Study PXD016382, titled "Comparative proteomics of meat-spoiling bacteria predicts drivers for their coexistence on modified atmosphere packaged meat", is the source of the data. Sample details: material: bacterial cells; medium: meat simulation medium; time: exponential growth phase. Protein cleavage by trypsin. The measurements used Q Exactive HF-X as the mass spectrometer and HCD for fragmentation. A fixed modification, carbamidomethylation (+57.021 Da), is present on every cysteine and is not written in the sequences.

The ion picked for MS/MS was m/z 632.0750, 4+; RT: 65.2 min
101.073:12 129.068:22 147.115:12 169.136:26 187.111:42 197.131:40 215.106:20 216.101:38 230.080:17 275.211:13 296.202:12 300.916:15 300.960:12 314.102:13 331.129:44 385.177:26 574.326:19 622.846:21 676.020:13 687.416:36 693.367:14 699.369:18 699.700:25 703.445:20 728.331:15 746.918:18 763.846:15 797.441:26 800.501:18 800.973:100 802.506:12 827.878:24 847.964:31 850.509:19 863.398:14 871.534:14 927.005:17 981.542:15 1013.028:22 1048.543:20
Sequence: none found